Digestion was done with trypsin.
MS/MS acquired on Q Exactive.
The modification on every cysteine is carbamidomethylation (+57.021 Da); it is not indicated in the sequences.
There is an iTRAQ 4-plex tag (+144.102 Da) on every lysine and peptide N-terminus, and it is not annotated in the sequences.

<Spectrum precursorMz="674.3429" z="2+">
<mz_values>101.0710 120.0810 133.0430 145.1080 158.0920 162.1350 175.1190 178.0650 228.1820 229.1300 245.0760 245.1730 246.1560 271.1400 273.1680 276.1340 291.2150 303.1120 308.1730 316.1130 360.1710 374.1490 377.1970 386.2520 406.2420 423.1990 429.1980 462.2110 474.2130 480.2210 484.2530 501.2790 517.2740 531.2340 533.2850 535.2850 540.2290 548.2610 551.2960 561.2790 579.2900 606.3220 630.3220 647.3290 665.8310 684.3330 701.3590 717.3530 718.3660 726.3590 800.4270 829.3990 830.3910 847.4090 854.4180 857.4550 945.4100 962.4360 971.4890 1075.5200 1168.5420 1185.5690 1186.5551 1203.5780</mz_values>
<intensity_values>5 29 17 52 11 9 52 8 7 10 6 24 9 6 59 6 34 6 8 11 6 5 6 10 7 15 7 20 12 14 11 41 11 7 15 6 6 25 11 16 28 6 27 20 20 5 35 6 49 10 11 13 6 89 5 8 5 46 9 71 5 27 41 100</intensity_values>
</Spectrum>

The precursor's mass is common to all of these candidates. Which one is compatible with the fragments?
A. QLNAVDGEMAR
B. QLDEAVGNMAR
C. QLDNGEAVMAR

QLDEAVGNMAR (B). Matching the b and y ions to the spectrum gives 8 for A, 17 for B and 10 for C.

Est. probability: 0.99
Annotated peaks: 101.07 -> immonium Q, 145.11 -> tag ion, 158.09 -> y1-NH3, 175.12 -> y1, 229.13 -> y2-NH3, 245.08 -> internal-DE, 245.17 -> a1, 246.16 -> y2, 271.14 -> internal-VGN, 273.17 -> b1, 303.11 -> internal-GNM, 316.11 -> internal-DEA, 360.17 -> y3-NH3, 374.15 -> internal-GNMA, 377.20 -> y3, 386.25 -> b2, 429.20 -> internal-LDEA, 474.21 -> y4-NH3, 484.25 -> b3-NH3, 501.28 -> b3, 531.23 -> y5-NH3, 548.26 -> y5, 630.32 -> b4, 647.33 -> y6, 665.83 -> prec-NH3²⁺, 684.33 -> b5-NH3, 701.36 -> b5, 718.37 -> y7, 800.43 -> b6, 829.40 -> y8-H2O, 847.41 -> y8, 857.46 -> b7, 945.41 -> y9-NH3, 962.44 -> y9, 971.49 -> b8, 1075.52 -> y10